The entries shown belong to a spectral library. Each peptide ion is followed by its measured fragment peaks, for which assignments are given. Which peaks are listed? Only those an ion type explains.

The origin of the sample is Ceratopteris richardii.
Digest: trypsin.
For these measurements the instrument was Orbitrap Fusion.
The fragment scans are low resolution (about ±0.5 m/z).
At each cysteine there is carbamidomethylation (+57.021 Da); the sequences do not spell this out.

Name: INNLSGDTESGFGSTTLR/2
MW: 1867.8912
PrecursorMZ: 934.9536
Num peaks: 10
781.25 21 y7+
838.41 29 y8+
925.88 100 precursor-H2O++
1031.62 16 b10+
1054.52 68 y10+
1235.56 24 b12+
1327.55 74 y13+
1328.60 15 y13+ M+1
1414.85 33 y14+
1527.74 33 y15+
How sure: confident, 99%

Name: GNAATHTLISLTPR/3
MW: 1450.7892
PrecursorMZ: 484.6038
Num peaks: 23
243.25 9 b3+
272.28 8 y2+
287.31 17 y5++
343.79 23 y6++
373.22 45 y3+
374.41 14 y3+ M+1
440.50 70 b9++
531.43 17 b11-H2O++
540.52 26 b11++
556.33 51 y5-NH3+
557.34 19 y5-NH3+ M+1
570.08 23 y10++
573.33 75 y5+
574.34 26 y5+ M+1
604.97 100 y11++
641.00 50 y12++
669.45 19 y6-NH3+
686.39 22 y6+
687.49 8 y6+ M+1
766.31 18 b8+
767.40 9 b8+ M+1
879.43 14 b9+
880.41 8 b9+ M+1
How sure: confident, 99%

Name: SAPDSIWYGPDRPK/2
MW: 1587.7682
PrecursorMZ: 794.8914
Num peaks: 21
400.36 5 y3+
553.32 5 b6-H2O+
571.26 5 b6+
609.94 18 y10++
612.47 21 y5+
613.46 10 y5+ M+1
669.36 34 y6+
670.27 4 y6+ M+1
716.02 100 y12++
757.37 3 b7+
785.72 34 precursor-H2O++
832.45 27 y7+
833.50 6 y7+ M+1
902.49 6 b8-H2O+
920.50 3 b8+
1018.58 29 y8+
1019.58 11 y8+ M+1
1046.54 23 a10+
1189.48 5 b11+
1201.64 3 y10-NH3+
1345.55 4 b12+
How sure: confident, 99%

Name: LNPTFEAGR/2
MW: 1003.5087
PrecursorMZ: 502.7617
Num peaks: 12
211.12 5 b2-NH3+
228.13 23 b2+
380.36 3 y7-H2O++
389.33 72 y7++
432.27 4 y4+
446.31 7 y8++
493.59 29 precursor-H2O++
579.25 3 y5+
580.27 1 y5+ M+1
759.35 2 y7-H2O+
777.40 100 y7+
778.38 37 y7+ M+1
How sure: confident, 99%

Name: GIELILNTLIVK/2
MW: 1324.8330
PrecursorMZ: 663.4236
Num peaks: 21
246.27 10 y2+
359.21 16 y3+
413.25 15 b4+
472.28 6 y4+
526.40 26 b5+
639.42 24 b6+
640.48 5 b6+ M+1
654.19 100 precursor-H2O++
687.51 16 y6+
800.57 56 y7+
801.57 22 y7+ M+1
837.43 5 b8-NH3+
854.44 14 b8+
855.59 5 b8+ M+1
913.69 27 y8+
914.62 8 y8+ M+1
967.46 34 b9+
968.48 7 b9+ M+1
1026.75 7 y9+
1179.79 18 b11+
1180.77 6 b11+ M+1
How sure: confident, 99%